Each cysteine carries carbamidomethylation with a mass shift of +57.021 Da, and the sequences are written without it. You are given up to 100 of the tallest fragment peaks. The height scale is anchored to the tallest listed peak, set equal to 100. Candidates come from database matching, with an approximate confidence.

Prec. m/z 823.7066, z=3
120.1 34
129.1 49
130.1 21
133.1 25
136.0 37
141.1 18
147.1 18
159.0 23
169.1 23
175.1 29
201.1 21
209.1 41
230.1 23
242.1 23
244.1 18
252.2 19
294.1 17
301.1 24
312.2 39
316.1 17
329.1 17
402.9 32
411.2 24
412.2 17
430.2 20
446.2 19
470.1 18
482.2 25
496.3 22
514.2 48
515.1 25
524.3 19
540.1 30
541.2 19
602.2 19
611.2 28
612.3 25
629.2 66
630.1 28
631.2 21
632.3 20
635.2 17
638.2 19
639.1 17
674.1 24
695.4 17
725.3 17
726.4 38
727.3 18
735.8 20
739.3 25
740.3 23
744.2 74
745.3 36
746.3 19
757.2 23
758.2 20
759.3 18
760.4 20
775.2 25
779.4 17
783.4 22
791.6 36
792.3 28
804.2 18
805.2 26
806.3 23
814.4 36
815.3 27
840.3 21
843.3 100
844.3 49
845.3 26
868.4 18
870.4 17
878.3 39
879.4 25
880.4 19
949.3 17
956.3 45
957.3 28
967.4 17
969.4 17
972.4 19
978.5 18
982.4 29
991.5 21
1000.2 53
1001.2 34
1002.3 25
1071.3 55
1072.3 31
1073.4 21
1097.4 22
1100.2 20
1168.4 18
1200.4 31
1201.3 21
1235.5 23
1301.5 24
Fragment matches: 175.1 y1, 482.2 y3, 629.2 y4, 744.2 y5, 843.3 y6, 956.3 y7, 1071.3 y8, 1200.4 y9, 1301.5 y10, 735.8 y12++, 209.1 b2, 524.3 b5, 638.2 b6, 739.3 b7, 840.3 b8, 1000.2 b9, 1097.4 b10, 1168.4 b11, 635.2 b12++, 757.2 b14++, 611.2 y4-H2O, 982.4 b9-H2O, 972.4 a9, 120.1 F immonium, 630.1 y4 13C, 745.3 y5 13C, 844.3 y6 13C, 957.3 y7 13C, 1001.2 b9 13C, 1072.3 y8 13C, 1201.3 y9 13C
Top candidate: AHPAFNTTCPATEDIVDFFCR, 99%
Mods: only the fixed ones; Elemental formula: C108H157N29O34S2; Calculated mass: 2468.0889 Da; Precursor error: +3.7 ppm; Explained intensity: 40%; Bonds covered: 16 of 20; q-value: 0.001; Protein: GST C-terminal domain-containing protein (A0A913XX41); Position in protein: 213-233; Protein's organism: Exaiptasia diaphana

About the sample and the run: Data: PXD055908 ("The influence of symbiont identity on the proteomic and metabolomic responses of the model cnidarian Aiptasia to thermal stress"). The sample was obtained from Exaiptasia diaphana. Recorded for this sample: material: host tissue fraction (symbionts removed). Digestion of the proteins employed trypsin. Fragmentation: HCD; instrument: Orbitrap Fusion Lumos. Fragments were measured at unit resolution, so match them within 0.5 m/z.